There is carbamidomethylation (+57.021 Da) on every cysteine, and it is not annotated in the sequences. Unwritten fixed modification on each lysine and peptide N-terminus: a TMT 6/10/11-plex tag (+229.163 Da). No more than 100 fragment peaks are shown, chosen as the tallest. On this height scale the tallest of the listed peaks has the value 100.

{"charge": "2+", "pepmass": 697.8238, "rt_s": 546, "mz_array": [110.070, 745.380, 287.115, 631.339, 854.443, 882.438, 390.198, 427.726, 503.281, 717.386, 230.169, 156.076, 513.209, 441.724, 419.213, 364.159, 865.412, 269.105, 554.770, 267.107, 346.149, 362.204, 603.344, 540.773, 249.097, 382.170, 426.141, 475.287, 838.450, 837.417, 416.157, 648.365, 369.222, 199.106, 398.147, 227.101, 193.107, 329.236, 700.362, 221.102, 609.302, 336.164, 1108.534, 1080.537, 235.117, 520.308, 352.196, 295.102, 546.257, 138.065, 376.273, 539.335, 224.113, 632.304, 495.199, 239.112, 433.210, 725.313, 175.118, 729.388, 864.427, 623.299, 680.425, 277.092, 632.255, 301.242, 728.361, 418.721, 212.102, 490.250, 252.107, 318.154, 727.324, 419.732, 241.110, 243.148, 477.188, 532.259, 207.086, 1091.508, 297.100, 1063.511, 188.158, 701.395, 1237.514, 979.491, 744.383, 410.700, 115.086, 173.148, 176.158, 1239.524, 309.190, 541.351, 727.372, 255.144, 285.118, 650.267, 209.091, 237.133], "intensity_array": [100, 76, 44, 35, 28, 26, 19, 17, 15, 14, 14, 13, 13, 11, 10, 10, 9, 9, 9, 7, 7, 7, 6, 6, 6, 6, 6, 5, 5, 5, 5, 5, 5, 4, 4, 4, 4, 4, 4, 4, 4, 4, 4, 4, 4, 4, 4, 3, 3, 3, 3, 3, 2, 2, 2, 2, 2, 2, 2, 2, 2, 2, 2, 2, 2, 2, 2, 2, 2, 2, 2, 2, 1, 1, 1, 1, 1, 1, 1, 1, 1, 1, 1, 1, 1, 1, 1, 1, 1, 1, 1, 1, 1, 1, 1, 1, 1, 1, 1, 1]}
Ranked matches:
1. CLQNHPEHM | 0.99
PTMs: only the fixed ones; Chemical formula: C55[13C]4H92N17[15N]O17S2; Monoisotopic mass: 1393.6434 Da; Error: -7.4 ppm; Intensity explained: 76%; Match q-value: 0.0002; Residues the ladder does not order: none
Interpreted peaks:
- 287.115: y2 +HM
- 416.157: y3 +E
- 513.209: y4 +P
- 650.267: y5 +H
- 390.198: b1 +C
- 503.281: b2 +L
- 631.339: b3 +Q
- 745.380: b4 +N
- 882.438: b5 +H
- 441.724: b5 2+
- 979.491: b6 +P
- 490.250: b6 2+
- 1108.534: b7 +E
- 554.770: b7 2+
- 623.299: b8 2+ +H
- 269.105: y2-H2O
- 398.147: y3-H2O
- 495.199: y4-H2O
- 632.255: y5-H2O
- 727.372: b4-H2O
- 728.361: b4-NH3
- 864.427: b5-H2O
- 865.412: b5-NH3
- 433.210: b5-NH3 2+
- 1091.508: b7-NH3
- 546.257: b7-NH3 2+
- 362.204: a1
- 475.287: a2
- 603.344: a3
- 717.386: a4
- 854.443: a5
- 1080.537: a7
- 199.106: int. PE-CO
- 209.091: int. PE-H2O
- 224.113: int. NH-CO
- 227.101: int. PE
- 235.117: int. HP
- 239.112: int. EH-CO
- 249.097: int. EH-H2O
- 252.107: int. NH
- 267.107: int. EH
- 346.149: int. HPE-H2O
- 364.159: int. HPE
- 110.070: immonium H
- 230.169: intact tag

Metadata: Enzymatic digestion was performed using trypsin. Acquired with HCD fragmentation.